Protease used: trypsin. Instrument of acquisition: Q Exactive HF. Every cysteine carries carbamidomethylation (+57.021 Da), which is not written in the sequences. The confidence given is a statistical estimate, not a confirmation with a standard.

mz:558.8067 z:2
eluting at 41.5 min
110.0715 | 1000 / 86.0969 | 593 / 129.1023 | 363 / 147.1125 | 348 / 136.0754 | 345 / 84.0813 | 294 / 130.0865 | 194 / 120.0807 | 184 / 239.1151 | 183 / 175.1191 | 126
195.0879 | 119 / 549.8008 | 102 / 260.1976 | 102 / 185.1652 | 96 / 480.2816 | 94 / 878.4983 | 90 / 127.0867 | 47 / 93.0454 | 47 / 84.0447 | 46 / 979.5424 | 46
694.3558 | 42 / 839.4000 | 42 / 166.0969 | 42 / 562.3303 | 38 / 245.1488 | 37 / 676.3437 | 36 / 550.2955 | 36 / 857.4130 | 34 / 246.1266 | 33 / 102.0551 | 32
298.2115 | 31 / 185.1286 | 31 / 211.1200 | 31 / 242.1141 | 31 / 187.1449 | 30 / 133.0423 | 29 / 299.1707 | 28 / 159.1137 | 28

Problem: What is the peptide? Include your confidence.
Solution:
#1 HTLAVDGYIK: very high, 99%

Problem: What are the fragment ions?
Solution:
mz,ion
110.0715,H immonium
86.0969,L/I immonium
129.1023,y1-H2O
147.1125,y1
136.0754,Y immonium
84.0813,K-NH3 immonium
130.0865,y1-NH3
239.1151,b2
549.8008,prec-H2O++
260.1976,y2
480.2816,y4
878.4983,y8
979.5424,y9
694.3558,b7
839.4000,b8-H2O
676.3437,b7-H2O
550.2955,prec-NH3++
857.4130,b8
185.1286,internal LA
211.1200,a2

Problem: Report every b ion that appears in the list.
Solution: b2, b7 and b8.

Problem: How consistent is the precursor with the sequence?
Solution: Since the calculated m/z is 558.8060, the error works out to +1.2 ppm.

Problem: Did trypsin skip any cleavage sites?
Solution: Zero missed sites.